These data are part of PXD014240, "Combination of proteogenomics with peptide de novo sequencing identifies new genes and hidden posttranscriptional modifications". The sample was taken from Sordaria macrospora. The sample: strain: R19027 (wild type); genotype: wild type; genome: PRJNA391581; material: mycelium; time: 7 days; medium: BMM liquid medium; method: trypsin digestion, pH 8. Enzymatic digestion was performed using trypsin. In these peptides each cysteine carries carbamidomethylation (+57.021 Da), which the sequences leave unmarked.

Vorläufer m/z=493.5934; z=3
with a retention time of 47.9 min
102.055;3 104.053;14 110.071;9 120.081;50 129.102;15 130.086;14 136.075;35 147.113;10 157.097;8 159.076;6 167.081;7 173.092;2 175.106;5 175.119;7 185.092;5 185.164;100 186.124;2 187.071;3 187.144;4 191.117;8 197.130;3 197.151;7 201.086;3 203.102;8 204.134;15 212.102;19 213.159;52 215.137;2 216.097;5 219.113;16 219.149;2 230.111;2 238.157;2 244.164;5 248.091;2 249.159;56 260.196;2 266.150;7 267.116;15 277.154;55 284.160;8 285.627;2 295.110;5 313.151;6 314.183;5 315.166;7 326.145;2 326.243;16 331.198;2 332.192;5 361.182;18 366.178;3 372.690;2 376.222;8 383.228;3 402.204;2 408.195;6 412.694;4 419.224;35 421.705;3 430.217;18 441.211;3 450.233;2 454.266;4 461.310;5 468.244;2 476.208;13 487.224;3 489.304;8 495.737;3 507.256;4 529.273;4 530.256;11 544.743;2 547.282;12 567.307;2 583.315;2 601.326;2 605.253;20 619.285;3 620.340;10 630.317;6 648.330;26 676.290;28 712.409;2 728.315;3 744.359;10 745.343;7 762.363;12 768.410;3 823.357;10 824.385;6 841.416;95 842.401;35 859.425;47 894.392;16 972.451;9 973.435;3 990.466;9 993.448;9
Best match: LVIYMPNTQSQGK
Estimated confidence: 0.99
Competing matches: -
Modifications: none
Elemental formula: C65H107N17O20S
Calculated mass: 1477.7599 Da
Precursor mass error: -1.0 ppm
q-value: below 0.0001
Taxon: Sordaria macrospora
Observed mass: 1477.758 Da
Residues whose order the peaks leave open: L1-V2, P6-N7
Identified fragments: a2 185.164, y8-H2O 841.416, int IY-CO 249.159, int IY 277.154, b2 213.159, y8 859.425, Imm-Y 136.075, y4 419.224, y8-NH3 842.401, y6 648.330, int PN 212.102, y8 2+ 430.217, b3 326.243, y2 204.134, int YM-CO 267.116, y1-H2O 129.102, y1-NH3 130.086, Imm-M 104.053, y5 547.282, y5-NH3 530.256, b5 620.340, y1 147.113, y7-H2O 744.359, y9-H2O 972.451, y9 990.466, int VIY 376.222, b4 489.304, y7-NH3 745.343, y3-NH3 315.166, int PNT 313.151, y6-H2O 630.317, int IYM 408.195, a4 461.310, y3-H2O 314.183, y3 332.192, int NT 216.097, int YM 295.110, y5-H2O 529.273, y9-NH3 973.435, y9 2+ 495.737, y8-NH3 2+ 421.705, int PNTQ 441.211, y9-NH3 2+ 487.224, int TQ 230.111, y2-H2O 186.124
Probably co-isolated: TTPSVVAFAEDGER (3+, m/z 493.57): y1 175.119, b2 203.102, y3 361.182, y4 476.208, y5 605.253, y6 676.290, y7 823.357, y8 894.392